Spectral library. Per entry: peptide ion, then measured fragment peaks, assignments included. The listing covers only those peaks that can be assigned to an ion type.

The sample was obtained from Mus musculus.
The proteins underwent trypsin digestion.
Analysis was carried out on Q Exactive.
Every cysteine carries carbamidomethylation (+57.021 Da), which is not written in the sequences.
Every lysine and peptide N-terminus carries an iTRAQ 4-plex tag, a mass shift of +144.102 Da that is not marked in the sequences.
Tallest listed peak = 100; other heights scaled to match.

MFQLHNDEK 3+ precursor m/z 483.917
#1 110.071 : 100 imm(H)
#2 551.277 : 53 b3+
#3 420.258 : 29 y2+
#4 291.215 : 26 y1+
#5 649.328 : 23 y4+
#6 145.108 : 17 whole tag
#7 664.362 : 15 b4+
#8 379.209 : 14 int(QLH)
#9 402.247 : 13 y2-H2O+
#10 535.285 : 13 y3+
#11 523.282 : 12 a3+
#12 276.150 : 10 b1+
#13 423.218 : 10 b2+
#14 632.302 : 8 y4-NH3+
#15 393.697 : 8 y5++
#16 786.387 : 7 y5+
#17 636.367 : 5 a4+
#18 248.154 : 4 a1+
#19 385.184 : 3 y5-NH3++
#20 120.081 : 3 imm(F)
#21 252.109 : 3 int(HN)
Confidence: 0.99

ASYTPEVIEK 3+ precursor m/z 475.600
#1 291.215 : 100 y1+
#2 420.258 : 57 y2+
#3 549.279 : 56 b4-H2O+
#4 533.342 : 44 y3+
#5 567.290 : 38 b4+
#6 466.242 : 32 b3+
#7 402.247 : 31 y2-H2O+
#8 793.386 : 26 b6+
#9 145.108 : 21 whole tag
#10 438.247 : 20 a3+
#11 227.103 : 19 int(PE)
#12 632.410 : 13 y4+
#13 303.178 : 12 b2+
#14 216.146 : 12 b1+
#15 199.108 : 11 int(TP)
#16 136.076 : 11 imm(Y)
#17 448.231 : 7 b3-H2O+
#18 765.390 : 6 a6+
#19 761.454 : 5 y5+
#20 188.150 : 5 a1+
#21 743.443 : 5 y5-H2O+
#22 539.294 : 5 a4+
Confidence: 0.99

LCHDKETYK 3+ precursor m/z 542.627
#1 478.786 : 100 y5++
#2 684.845 : 47 y8++
#3 291.215 : 39 y1+
#4 145.108 : 38 whole tag
#5 670.311 : 36 b4+
#6 604.830 : 35 y7++
#7 555.326 : 30 y3+
#8 684.369 : 25 y4+
#9 454.278 : 24 y2+
#10 536.298 : 16 y6++
#11 258.193 : 16 b1+
#12 956.565 : 13 y5+
#13 418.224 : 12 b2+
#14 230.198 : 11 a1+
#15 110.071 : 10 imm(H)
#16 413.124 : 10 int(CHD)
#17 527.289 : 9 a3+
#18 471.757 : 9 b5++
#19 298.097 : 9 int(CH)
#20 666.358 : 9 y4-H2O+
#21 1071.593 : 8 y6+
#22 676.335 : 8 y8-NH3++
#23 536.623 : 8 parent-H2O+++
#24 253.093 : 7 int(HD)
#25 577.797 : 6 b7-H2O++
#26 402.247 : 5 int(KE)
#27 675.840 : 5 y8-H2O++
#28 555.282 : 5 b3+
#29 390.231 : 4 a2+
#30 595.825 : 4 y7-H2O++
#31 270.102 : 4 int(CH-CO)
Confidence: 0.99